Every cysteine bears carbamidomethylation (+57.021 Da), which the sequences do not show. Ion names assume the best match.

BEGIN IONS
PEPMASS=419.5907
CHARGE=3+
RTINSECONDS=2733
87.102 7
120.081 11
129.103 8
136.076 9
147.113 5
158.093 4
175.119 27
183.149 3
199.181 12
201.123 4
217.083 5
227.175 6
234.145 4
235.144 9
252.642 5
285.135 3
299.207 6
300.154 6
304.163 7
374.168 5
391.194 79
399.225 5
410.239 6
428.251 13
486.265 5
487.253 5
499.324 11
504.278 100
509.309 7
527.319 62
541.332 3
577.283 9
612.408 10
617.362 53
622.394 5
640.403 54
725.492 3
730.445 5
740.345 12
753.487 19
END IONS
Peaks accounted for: 158.09 = y1-NH3, 175.12 = y1, 199.18 = int(LL-CO), 201.12 = int(LS), 217.08 = int(SE), 227.18 = int(LL), 252.64 = y4++, 299.21 = b3, 300.15 = int(GIE), 304.16 = y2, 374.17 = y3-NH3, 391.19 = y3, 399.23 = int(GIEV), 410.24 = b4-H2O, 428.25 = b4, 486.27 = y4-H2O, 487.25 = y4-NH3, 499.32 = a5, 504.28 = y4, 509.31 = b5-H2O, 527.32 = b5, 612.41 = a6, 617.36 = y5, 622.39 = b6-H2O, 640.40 = b6, 725.49 = a7, 730.45 = y6, 753.49 = b7
Rank 1: KGIEVLLLSER (prob. 0.99)
Modifications: none
Formula: C56H101N15O17
Precursor mass error: +0.2 ppm
From protein: Chaperone protein HtpG (htpG, Q7N0P4)
Protein positions: 456-466
Measured neutral mass: 1255.750 Da
Residues whose order the peaks leave open: K1-I3

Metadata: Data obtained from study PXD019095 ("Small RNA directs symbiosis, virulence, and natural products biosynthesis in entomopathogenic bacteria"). Taxon: Photorhabdus laumondii. Proteolytic enzyme: trypsin. Tandem mass spectra were obtained on Q Exactive.